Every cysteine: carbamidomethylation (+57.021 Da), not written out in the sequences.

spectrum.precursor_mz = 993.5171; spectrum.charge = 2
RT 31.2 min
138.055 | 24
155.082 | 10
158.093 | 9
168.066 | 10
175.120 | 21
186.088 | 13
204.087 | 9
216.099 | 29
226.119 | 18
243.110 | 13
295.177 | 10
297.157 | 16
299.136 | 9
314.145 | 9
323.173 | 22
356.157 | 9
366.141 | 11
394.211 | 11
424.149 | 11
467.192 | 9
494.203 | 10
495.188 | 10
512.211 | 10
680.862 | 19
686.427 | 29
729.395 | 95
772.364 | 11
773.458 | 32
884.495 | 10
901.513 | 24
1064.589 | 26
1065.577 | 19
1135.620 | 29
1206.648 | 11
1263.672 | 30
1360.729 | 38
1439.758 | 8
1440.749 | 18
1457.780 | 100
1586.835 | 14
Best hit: NTNAGAPPGAAYQSPLTLSR (confidence 99%)
Elemental formula: C85H136N26O29; Calculated mass: 1984.9967 Da; Mass error: +11.6 ppm; Matched intensity: 80%; Backbone bonds with an ion: 11 of 19; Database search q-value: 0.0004; From protein: 2-oxoglutarate dehydrogenase complex component E1 (OGDH, H0V0P6); Residues: 82-101
Marked peaks:
138.055 | 24 none
155.082 | 10 internal PG
158.093 | 9 y1-NH3
168.066 | 10 none
175.120 | 21 y1
186.088 | 13 internal NA
204.087 | 9 none
216.099 | 29 b2
226.119 | 18 internal GAP
243.110 | 13 internal NAG
295.177 | 10 none
297.157 | 16 internal AGAP
299.136 | 9 none
314.145 | 9 internal NAGA
323.173 | 22 internal GAPP
356.157 | 9 none
366.141 | 11 none
394.211 | 11 internal PPGAA
424.149 | 11 none
467.192 | 9 none
494.203 | 10 none
495.188 | 10 none
512.211 | 10 b6-NH3
680.862 | 19 y13++
686.427 | 29 y6
729.395 | 95 y14++
772.364 | 11 none
773.458 | 32 y7
884.495 | 10 y8-NH3
901.513 | 24 y8
1064.589 | 26 y9
1065.577 | 19 none
1135.620 | 29 y10
1206.648 | 11 y11
1263.672 | 30 y12
1360.729 | 38 y13
1439.758 | 8 y14-H2O
1440.749 | 18 y14-NH3
1457.780 | 100 y14
1586.835 | 14 none

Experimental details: The study covers Rattus norvegicus and Cavia porcellus. Recorded for this sample: run type: fraction series; material: cochlea (whole tissue); health: healthy; extract: SDS-PAGE in-gel trypsin digest; fraction: gel slice 3. Protease: trypsin. The measurements used Q Exactive as the mass spectrometer and HCD for fragmentation.